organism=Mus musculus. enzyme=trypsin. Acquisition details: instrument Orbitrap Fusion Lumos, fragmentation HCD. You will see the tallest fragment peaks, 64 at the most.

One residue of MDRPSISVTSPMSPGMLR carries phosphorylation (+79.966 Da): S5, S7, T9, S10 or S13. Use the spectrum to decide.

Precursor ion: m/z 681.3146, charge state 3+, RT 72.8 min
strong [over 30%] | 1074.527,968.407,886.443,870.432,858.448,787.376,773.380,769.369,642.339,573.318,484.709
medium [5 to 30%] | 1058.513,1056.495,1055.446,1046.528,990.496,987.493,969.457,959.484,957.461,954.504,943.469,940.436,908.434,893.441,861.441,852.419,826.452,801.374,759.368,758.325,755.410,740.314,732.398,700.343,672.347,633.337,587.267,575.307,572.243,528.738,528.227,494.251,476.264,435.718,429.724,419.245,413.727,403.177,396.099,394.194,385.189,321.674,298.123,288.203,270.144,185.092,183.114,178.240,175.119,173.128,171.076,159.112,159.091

There is a fit between y8++ at 484.709, y8 at 968.407 and b10 at 1074.527 and S13, and none between y8++ at 484.709, y8 at 968.407 and b10 at 1074.527 and S10. What is seen for y8++ at 484.709, y8 at 968.407 and b10 at 1074.527 fits S13 and does not fit T9. The assignment to S13 agrees with y8++ at 484.709, b7 at 787.376 and b8 at 886.443, while the assignment to S7 does not. The modification is located at S13, i.e. MDRPSISVTSPMS[Phospho]PGMLR.

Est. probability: 0.99
Ions assigned: y8-H3PO4 = 870.432, y5 = 573.318, y8++ = 484.709, b7 = 787.376, b8 = 886.443, b7-H2O = 769.369, y8 = 968.407, b10 = 1074.527, y7-H3PO4 = 773.380, y6-H3PO4 = 642.339, a8 = 858.448, a10 = 1046.528, y9-H3PO4 = 957.461, b6 = 700.343, y1 = 175.119, y10-H3PO4 = 1058.513, b9 = 987.493, y8-H3PO4++ = 435.718, y6 = 740.314, y6-H3PO4++ = 321.674, b3 = 403.177, y3 = 419.245, b7++ = 394.194, internal PMS[Phospho] = 396.099, y4 = 476.264, a6 = 672.347, internal PS = 185.092, y9++ = 528.227, y9 = 1055.446, y2 = 288.203, b9++ = 494.251, b5 = 587.267, b7-H2O++ = 385.189